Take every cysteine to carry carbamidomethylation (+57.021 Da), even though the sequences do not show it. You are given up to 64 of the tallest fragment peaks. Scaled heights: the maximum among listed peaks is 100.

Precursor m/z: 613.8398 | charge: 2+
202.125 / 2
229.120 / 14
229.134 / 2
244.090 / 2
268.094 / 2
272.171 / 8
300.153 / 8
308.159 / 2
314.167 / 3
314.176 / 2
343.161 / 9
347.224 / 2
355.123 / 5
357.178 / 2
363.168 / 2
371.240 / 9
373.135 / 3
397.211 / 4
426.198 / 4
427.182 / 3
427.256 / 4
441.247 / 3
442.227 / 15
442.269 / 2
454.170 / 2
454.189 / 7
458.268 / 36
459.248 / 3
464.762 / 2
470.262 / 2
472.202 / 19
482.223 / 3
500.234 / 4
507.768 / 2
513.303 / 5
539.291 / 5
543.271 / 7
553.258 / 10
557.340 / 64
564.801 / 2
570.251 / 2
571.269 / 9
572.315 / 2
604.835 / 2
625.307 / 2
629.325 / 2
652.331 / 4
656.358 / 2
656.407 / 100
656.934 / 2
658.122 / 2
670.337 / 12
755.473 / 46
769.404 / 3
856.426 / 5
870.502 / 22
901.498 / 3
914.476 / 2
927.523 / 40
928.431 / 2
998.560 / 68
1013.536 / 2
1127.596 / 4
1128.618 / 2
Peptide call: VEAGDVVVSVRP
P(correct): 99%
Lower-ranked matches: none in contention
PTMs: none; Molecular formula: C53H91N15O18; Matched intensity: 82%; Cleavages seen: 10 of 11; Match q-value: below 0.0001; Source protein: Uncharacterized protein (Amuc_1229, B2URG9); Taxon: Akkermansia muciniphila
Peak assignments: 229.12 (b2), 244.09 (int(AGD)), 272.17 (y2), 300.15 (b3), 314.17 (int(DVV)), 343.16 (int(AGDV)), 357.18 (b4), 371.24 (y3), 373.14 (int(EAGD)), 441.25 (y4-NH3), 454.19 (b5-H2O), 458.27 (y4), 472.20 (b5), 553.26 (b6-H2O), 557.34 (y5), 571.27 (b6), 604.84 (precursor-H2O(2+)), 652.33 (b7-H2O), 656.41 (y6), 670.34 (b7), 755.47 (y7), 769.40 (b8), 856.43 (b9), 870.50 (y8), 927.52 (y9), 998.56 (y10), 1127.60 (y11)

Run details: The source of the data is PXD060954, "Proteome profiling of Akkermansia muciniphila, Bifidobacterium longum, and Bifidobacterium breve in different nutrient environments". The sample derives from Akkermansia muciniphila ATCC BAA-835. The sample: strain: ATCC BAA-835; treatment: monoculture; medium: BHI base medium; material: cell pellet; time: 24 h. The digesting enzyme was trypsin. Mass spectrometer: timsTOF Pro.